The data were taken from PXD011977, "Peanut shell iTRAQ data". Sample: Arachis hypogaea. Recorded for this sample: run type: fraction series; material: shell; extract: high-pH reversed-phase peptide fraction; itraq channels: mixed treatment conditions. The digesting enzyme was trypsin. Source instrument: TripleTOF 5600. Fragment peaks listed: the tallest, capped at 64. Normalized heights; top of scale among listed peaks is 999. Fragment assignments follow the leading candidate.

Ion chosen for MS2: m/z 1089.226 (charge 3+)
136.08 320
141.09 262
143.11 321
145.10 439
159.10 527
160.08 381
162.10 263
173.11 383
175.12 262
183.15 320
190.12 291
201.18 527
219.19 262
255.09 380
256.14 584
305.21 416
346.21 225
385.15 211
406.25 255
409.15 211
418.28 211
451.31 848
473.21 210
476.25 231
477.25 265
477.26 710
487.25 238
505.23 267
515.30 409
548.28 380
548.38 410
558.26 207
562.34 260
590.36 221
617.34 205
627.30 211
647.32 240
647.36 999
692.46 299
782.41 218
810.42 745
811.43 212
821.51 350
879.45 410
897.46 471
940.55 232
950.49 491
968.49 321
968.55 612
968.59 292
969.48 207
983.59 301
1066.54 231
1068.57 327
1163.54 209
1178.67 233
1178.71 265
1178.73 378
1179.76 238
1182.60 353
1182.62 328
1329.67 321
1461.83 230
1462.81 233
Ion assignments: imm. Y = 136.08, whole tag = 305.21, b2 = 477.26, b4 = 647.36, y3 = 692.46, b5 = 810.42, y4 = 821.51, b6-H2O = 879.45, b6 = 897.46, b7-H2O = 950.49, b7 = 968.49, y5 = 968.59, y7 = 1178.71, b9 = 1182.60, b10 = 1329.67, y9 = 1461.83
Likeliest peptide: [iTRAQ8plex]-GDAVYSAVDFSTGDDPWPIFELQK[iTRAQ8plex]
Estimated confidence: 0.99
Mods: an iTRAQ 8-plex tag on the N-terminus and an iTRAQ 8-plex tag on K24
Formula: C136[13C]14H221N33[15N]2O46
Monoisotopic mass: 3264.6440 Da
Cleavages seen: 12 of 23
Order taken from the database: G1-D2, A3-V4, V8-D9, S11-D15, P16-W17, P18-I19, L22-K24